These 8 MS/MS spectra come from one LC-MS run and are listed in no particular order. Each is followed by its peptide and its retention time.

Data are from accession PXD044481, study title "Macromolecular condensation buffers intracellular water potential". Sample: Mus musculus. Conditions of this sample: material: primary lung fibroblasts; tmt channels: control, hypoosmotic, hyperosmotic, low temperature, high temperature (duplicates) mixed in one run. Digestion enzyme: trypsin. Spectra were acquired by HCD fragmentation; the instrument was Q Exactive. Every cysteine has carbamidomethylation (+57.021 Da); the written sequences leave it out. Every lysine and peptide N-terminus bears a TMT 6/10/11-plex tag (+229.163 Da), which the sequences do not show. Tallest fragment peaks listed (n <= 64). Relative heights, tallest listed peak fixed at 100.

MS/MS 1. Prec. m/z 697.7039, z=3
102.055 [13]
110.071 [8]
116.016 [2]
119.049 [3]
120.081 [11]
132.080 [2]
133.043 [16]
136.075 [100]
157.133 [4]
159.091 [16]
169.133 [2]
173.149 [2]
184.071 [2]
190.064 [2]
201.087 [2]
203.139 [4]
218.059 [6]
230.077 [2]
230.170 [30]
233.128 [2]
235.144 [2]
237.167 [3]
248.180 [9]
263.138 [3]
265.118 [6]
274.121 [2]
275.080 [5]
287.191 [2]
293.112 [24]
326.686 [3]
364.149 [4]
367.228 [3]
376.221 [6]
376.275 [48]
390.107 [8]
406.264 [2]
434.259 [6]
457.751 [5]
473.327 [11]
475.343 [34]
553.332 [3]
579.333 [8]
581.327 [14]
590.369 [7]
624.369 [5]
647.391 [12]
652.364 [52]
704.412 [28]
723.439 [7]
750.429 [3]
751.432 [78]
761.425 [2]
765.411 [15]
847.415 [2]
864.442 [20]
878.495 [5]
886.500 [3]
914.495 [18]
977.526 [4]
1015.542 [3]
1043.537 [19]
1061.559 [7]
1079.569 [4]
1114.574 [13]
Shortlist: {"GFFAVYEAICGGDVK": "99%"}
Fragment assignments: 376.28 -> y(1) +K, 475.34 -> y(2) +V, 590.37 -> y(3) +D, 647.39 -> y(4) +G, 704.41 -> y(5) +G, 864.44 -> y(6) +C, 977.53 -> y(7) +I, 287.19 -> b(1) +G, 434.26 -> b(2) +F, 581.33 -> b(3) +F, 652.36 -> b(4) +A, 751.43 -> b(5) +V, 914.50 -> b(6) +Y, 1043.54 -> b(7) +E, 1114.57 -> b(8) +A, 847.42 -> y(6)-NH3, 406.26 -> a(2), 553.33 -> a(3), 624.37 -> a(4), 723.44 -> a(5), 886.50 -> a(6), 1015.54 -> a(7), 190.06 -> internal-CG-CO, 201.09 -> internal-EA, 218.06 -> internal-CG, 230.08 -> internal-GGD, 235.14 -> internal-VY-CO, 263.14 -> internal-VY, 265.12 -> internal-YE-CO, 274.12 -> internal-IC, 275.08 -> internal-CGG, 293.11 -> internal-YE, 364.15 -> internal-YEA, 390.11 -> internal-CGGD, 102.06 -> Imm-E, 120.08 -> Imm-F, 133.04 -> Imm-C(cam), 136.08 -> Imm-Y, 230.17 -> tag ion
RT: 146.0 min

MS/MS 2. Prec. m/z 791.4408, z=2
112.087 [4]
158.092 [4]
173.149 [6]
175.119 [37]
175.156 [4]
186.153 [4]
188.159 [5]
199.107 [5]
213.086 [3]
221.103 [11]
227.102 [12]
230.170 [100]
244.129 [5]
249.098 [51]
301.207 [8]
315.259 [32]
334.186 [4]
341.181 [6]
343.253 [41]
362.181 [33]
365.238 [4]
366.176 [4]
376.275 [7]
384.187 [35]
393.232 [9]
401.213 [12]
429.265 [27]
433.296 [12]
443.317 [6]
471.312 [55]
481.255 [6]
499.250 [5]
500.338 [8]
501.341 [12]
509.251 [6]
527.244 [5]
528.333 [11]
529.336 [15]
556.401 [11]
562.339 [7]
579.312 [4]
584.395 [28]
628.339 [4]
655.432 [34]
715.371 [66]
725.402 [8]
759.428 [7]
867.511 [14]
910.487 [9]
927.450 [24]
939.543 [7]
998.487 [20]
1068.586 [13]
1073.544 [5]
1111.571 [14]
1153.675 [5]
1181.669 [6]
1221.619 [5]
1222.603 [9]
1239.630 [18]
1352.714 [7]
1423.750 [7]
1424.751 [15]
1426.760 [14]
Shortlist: {"IQIAPDSGGLPER": "99%"}
Fragment assignments: 175.12 -> y(1) +R, 401.21 -> y(3) +PE, 628.34 -> y(6) +GGL, 715.37 -> y(7) +S, 927.45 -> y(9) +PD, 998.49 -> y(10) +A, 1111.57 -> y(11) +I, 1239.63 -> y(12) +Q, 343.25 -> b(1) +I, 471.31 -> b(2) +Q, 584.40 -> b(3) +I, 655.43 -> b(4) +A, 867.51 -> b(6) +PD, 1068.59 -> b(9) +SGG, 1181.67 -> b(10) +L, 158.09 -> y(1)-NH3, 384.19 -> y(3)-NH3, 1221.62 -> y(12)-H2O, 1222.60 -> y(12)-NH3, 315.26 -> a(1), 443.32 -> a(2), 556.40 -> a(3), 1153.68 -> a(10), 199.11 -> internal-PE-CO, 213.09 -> internal-PD, 227.10 -> internal-PE, 527.24 -> internal-PDSGGL, 112.09 -> Imm-R-NH3, 230.17 -> tag ion
RT: 91.2 min

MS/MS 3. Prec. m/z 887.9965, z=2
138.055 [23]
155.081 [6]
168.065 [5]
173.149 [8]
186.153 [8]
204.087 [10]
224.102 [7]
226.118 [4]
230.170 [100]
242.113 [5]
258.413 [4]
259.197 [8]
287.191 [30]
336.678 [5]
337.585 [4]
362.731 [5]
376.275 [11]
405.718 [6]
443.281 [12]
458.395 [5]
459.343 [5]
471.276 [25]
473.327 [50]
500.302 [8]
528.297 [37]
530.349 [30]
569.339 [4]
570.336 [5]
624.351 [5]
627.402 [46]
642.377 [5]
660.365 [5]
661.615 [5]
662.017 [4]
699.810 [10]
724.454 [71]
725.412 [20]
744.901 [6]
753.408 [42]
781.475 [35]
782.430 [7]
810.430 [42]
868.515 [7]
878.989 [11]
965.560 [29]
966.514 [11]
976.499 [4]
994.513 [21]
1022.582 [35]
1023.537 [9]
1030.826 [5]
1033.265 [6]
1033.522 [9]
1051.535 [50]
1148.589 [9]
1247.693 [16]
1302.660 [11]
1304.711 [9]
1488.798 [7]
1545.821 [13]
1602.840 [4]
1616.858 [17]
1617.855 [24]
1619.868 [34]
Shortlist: {"GPSGPQGPSGPPGPK": "99%"}
Fragment assignments: 376.28 -> y(1) +K, 473.33 -> y(2) +P, 530.35 -> y(3) +G, 627.40 -> y(4) +P, 724.45 -> y(5) +P, 781.48 -> y(6) +G, 868.52 -> y(7) +S, 965.56 -> y(8) +P, 1022.58 -> y(9) +G, 1247.69 -> y(11) +PQ, 624.35 -> y(11) 2+, 1304.71 -> y(12) +G, 1488.80 -> y(14) +PS, 744.90 -> y(14) 2+, 287.19 -> b(1) +G, 471.28 -> b(3) +PS, 528.30 -> b(4) +G, 753.41 -> b(6) +PQ, 810.43 -> b(7) +G, 994.51 -> b(9) +PS, 1051.54 -> b(10) +G, 1148.59 -> b(11) +P, 1302.66 -> b(13) +PG, 976.50 -> b(9)-H2O, 1033.52 -> b(10)-H2O, 259.20 -> a(1), 443.28 -> a(3), 500.30 -> a(4), 725.41 -> a(6), 782.43 -> a(7), 966.51 -> a(9), 1023.54 -> a(10), 878.99 -> parent-H2O 2+, 155.08 -> internal-GP, 224.10 -> internal-PSG-H2O, 226.12 -> internal-PQ, 242.11 -> internal-PSG, 230.17 -> tag ion
RT: 57.5 min

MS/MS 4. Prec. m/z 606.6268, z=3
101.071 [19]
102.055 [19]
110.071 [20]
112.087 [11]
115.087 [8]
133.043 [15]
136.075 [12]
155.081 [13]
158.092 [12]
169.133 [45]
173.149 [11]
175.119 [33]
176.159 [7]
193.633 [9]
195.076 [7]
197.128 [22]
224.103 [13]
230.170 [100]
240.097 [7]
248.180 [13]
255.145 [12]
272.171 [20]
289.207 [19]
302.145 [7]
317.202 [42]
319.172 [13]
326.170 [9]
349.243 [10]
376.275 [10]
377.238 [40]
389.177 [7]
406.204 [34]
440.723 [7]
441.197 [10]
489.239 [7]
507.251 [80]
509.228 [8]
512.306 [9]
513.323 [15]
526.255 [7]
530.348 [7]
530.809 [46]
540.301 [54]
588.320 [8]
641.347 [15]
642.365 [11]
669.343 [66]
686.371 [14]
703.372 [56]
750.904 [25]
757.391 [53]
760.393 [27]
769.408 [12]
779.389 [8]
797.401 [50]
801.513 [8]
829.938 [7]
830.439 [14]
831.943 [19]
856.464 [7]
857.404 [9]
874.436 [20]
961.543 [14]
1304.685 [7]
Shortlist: {"FYEQM[Oxidation]NGPVTSGSR": "99%"}
Fragment assignments: 175.12 -> y(1) +R, 319.17 -> y(3) +GS, 406.20 -> y(4) +S, 507.25 -> y(5) +T, 703.37 -> y(7) +PV, 760.39 -> y(8) +G, 874.44 -> y(9) +N, 377.24 -> b(1) +F, 540.30 -> b(2) +Y, 669.34 -> b(3) +E, 797.40 -> b(4) +Q, 158.09 -> y(1)-NH3, 302.15 -> y(3)-NH3, 389.18 -> y(4)-NH3, 489.24 -> y(5)-H2O, 857.40 -> y(9)-NH3, 779.39 -> b(4)-H2O, 349.24 -> a(1), 512.31 -> a(2), 641.35 -> a(3), 769.41 -> a(4), 155.08 -> internal-GP, 169.13 -> internal-PV-CO, 197.13 -> internal-PV, 101.07 -> Imm-Q, 102.06 -> Imm-E, 112.09 -> Imm-R-NH3, 136.08 -> Imm-Y, 230.17 -> tag ion
Probably co-isolated: SPVEDVCTAKPR (3+), giving 272.17 -> y(2), 513.32 -> b(3), 642.37 -> b(4), 757.39 -> b(5), 801.51 -> y(5), 856.46 -> b(6), 961.54 -> y(6), 1304.69 -> y(9)
RT: 68.5 min

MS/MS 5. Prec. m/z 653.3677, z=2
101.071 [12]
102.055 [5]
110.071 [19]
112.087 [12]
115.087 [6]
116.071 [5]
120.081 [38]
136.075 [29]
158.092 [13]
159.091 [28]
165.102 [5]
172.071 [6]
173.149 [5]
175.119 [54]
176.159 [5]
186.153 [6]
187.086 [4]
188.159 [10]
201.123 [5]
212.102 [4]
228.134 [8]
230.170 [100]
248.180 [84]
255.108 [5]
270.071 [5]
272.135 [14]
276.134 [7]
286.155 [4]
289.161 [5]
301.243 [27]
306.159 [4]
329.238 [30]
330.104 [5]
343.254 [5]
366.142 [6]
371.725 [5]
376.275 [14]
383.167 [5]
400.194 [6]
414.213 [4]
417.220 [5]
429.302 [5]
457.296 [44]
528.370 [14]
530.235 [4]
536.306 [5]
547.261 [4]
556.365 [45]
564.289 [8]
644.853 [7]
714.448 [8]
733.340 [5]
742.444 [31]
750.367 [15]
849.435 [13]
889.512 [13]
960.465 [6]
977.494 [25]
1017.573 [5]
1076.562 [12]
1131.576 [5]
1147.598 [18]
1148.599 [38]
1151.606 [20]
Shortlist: {"VQVWFQNR": "99%"}
Fragment assignments: 175.12 -> y(1) +R, 289.16 -> y(2) +N, 417.22 -> y(3) +Q, 564.29 -> y(4) +F, 750.37 -> y(5) +W, 849.44 -> y(6) +V, 977.49 -> y(7) +Q, 329.24 -> b(1) +V, 457.30 -> b(2) +Q, 556.37 -> b(3) +V, 742.44 -> b(4) +W, 889.51 -> b(5) +F, 1017.57 -> b(6) +Q, 158.09 -> y(1)-NH3, 272.14 -> y(2)-NH3, 400.19 -> y(3)-NH3, 547.26 -> y(4)-NH3, 733.34 -> y(5)-NH3, 960.47 -> y(7)-NH3, 301.24 -> a(1), 429.30 -> a(2), 528.37 -> a(3), 714.45 -> a(4), 644.85 -> parent-NH3 2+, 228.13 -> internal-QV, 276.13 -> internal-FQ, 286.16 -> internal-VW, 414.21 -> internal-QVW, 101.07 -> Imm-Q, 112.09 -> Imm-R-NH3, 120.08 -> Imm-F, 159.09 -> Imm-W, 230.17 -> tag ion
RT: 107.3 min

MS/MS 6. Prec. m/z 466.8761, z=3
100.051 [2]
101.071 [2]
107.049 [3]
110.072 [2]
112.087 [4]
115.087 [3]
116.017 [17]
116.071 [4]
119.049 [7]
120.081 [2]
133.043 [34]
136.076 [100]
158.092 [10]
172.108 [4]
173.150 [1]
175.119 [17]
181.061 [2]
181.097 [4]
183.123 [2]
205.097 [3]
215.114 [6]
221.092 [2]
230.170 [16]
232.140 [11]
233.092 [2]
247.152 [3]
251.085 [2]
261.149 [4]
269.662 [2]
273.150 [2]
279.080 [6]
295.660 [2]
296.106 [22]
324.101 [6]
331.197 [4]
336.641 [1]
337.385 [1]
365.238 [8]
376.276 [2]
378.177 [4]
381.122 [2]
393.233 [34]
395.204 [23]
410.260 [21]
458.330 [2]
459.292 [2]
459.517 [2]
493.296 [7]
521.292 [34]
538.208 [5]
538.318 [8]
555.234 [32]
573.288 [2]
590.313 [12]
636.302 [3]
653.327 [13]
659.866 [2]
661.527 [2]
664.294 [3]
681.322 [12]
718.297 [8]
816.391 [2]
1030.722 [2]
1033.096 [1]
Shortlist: {"YQCYCYGR": "99%"}
Fragment assignments: 175.12 -> y(1) +R, 232.14 -> y(2) +G, 395.20 -> y(3) +Y, 555.23 -> y(4) +C, 718.30 -> y(5) +Y, 393.23 -> b(1) +Y, 521.29 -> b(2) +Q, 681.32 -> b(3) +C, 158.09 -> y(1)-NH3, 215.11 -> y(2)-NH3, 378.18 -> y(3)-NH3, 538.21 -> y(4)-NH3, 664.29 -> b(3)-NH3, 365.24 -> a(1), 493.30 -> a(2), 653.33 -> a(3), 221.09 -> internal-YG, 296.11 -> internal-CY-CO, 324.10 -> internal-CY, 381.12 -> internal-CYG, 101.07 -> Imm-Q, 112.09 -> Imm-R-NH3, 133.04 -> Imm-C(cam), 136.08 -> Imm-Y, 230.17 -> tag ion
RT: 56.9 min

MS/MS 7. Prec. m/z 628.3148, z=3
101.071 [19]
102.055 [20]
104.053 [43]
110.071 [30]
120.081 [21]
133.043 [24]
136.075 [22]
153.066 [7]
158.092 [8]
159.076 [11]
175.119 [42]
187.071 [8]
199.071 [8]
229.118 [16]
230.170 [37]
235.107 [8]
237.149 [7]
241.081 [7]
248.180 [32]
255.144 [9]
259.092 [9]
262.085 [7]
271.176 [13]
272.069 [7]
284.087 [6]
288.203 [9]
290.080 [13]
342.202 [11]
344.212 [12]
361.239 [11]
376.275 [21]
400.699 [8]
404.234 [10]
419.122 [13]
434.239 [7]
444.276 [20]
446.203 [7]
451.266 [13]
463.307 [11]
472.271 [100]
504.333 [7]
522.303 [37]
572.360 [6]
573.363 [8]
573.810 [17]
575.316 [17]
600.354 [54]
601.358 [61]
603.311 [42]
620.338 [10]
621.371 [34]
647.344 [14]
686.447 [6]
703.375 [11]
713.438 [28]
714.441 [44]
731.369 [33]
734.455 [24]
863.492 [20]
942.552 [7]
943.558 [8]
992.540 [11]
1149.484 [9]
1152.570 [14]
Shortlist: {"GGQMQCEELVAYLR": "99%"}
Fragment assignments: 175.12 -> y(1) +R, 288.20 -> y(2) +L, 451.27 -> y(3) +Y, 522.30 -> y(4) +A, 621.37 -> y(5) +V, 734.46 -> y(6) +L, 863.49 -> y(7) +E, 992.54 -> y(8) +E, 1152.57 -> y(9) +C, 344.21 -> b(2) +GG, 472.27 -> b(3) +Q, 603.31 -> b(4) +M, 731.37 -> b(5) +Q, 1149.48 -> b(8) +CEE, 158.09 -> y(1)-NH3, 271.18 -> y(2)-NH3, 434.24 -> y(3)-NH3, 444.28 -> a(3), 575.32 -> a(4), 703.38 -> a(5), 235.11 -> internal-AY, 241.08 -> internal-EE-H2O, 259.09 -> internal-EE, 262.09 -> internal-CE-CO, 272.07 -> internal-CE-H2O, 290.08 -> internal-CE, 342.20 -> internal-ELV, 419.12 -> internal-CEE, 101.07 -> Imm-Q, 102.06 -> Imm-E, 104.05 -> Imm-M, 133.04 -> Imm-C(cam), 136.08 -> Imm-Y, 230.17 -> tag ion
RT: 118.5 min

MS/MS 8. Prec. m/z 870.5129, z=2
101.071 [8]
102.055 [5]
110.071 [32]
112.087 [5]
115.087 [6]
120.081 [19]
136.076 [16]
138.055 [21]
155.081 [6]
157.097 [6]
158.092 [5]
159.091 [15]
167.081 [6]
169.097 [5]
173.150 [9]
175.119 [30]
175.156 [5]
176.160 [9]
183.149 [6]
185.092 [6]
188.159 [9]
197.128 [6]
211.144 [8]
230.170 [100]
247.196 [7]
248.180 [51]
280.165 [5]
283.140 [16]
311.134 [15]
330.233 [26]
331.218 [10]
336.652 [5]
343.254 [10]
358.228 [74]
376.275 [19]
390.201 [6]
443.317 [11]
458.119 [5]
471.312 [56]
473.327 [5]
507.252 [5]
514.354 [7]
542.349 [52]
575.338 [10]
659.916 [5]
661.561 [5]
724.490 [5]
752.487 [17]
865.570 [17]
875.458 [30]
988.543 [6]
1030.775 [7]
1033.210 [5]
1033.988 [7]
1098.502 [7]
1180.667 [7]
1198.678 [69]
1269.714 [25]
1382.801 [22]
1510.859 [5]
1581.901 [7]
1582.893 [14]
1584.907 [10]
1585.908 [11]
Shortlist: {"QLAPLLPSLASSASR": "99%"}
Fragment assignments: 175.12 -> y(1) +R, 507.25 -> y(5), 875.46 -> y(9), 988.54 -> y(10) +L, 1198.68 -> y(12) +PL, 1269.71 -> y(13) +A, 1382.80 -> y(14) +L, 358.23 -> b(1) +Q, 471.31 -> b(2) +L, 542.35 -> b(3) +A, 752.49 -> b(5) +PL, 865.57 -> b(6) +L, 158.09 -> y(1)-NH3, 1180.67 -> y(12)-H2O, 330.23 -> a(1), 443.32 -> a(2), 514.35 -> a(3), 724.49 -> a(5), 157.10 -> internal-PS-CO, 167.08 -> internal-PS-H2O, 169.10 -> internal-AP, 183.15 -> internal-PL-CO, 185.09 -> internal-PS, 211.14 -> internal-PL, 101.07 -> Imm-Q, 112.09 -> Imm-R-NH3, 230.17 -> tag ion
RT: 129.8 min